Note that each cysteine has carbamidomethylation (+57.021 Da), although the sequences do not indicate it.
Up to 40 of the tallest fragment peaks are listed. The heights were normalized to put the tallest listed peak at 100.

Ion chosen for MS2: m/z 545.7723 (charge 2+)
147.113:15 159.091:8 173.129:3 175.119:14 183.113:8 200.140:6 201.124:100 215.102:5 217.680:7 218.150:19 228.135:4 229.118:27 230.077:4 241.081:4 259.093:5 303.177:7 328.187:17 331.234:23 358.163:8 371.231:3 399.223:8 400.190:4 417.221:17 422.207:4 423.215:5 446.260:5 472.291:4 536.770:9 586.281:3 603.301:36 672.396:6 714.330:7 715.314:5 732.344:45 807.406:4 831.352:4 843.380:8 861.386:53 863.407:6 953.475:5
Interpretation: HTNEMFAIK
Probability: 0.90
PTMs: none
Elemental formula: C48H75N13O14S
Error: +2.1 ppm
Intensity explained: 10%
Cleavages seen: 4 of 8
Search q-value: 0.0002
Protein match: Serine/threonine-protein kinase N2 (PKN2, A0A3Q1LZH0)
Species: Bos taurus
Peaks accounted for: 147.113 = y1 | 331.234 = y3 | 953.475 = y8 | 831.352 = b7 | 536.770 = parent-H2O++
Further peaks fit a co-eluting peptide: DLEEWNQR [z=2] - 175.119 = y1 | 229.118 = b2 | 303.177 = y2 | 358.163 = b3 | 417.221 = y3 | 603.301 = y4 | 732.344 = y5 | 861.386 = y6

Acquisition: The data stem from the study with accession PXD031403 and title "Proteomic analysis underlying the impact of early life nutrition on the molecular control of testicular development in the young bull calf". Sample source (organism): Bos taurus. Experimental condition: material: testes parenchyma. Proteins were digested with trypsin. MS2 spectra: HCD, acquired on Q Exactive.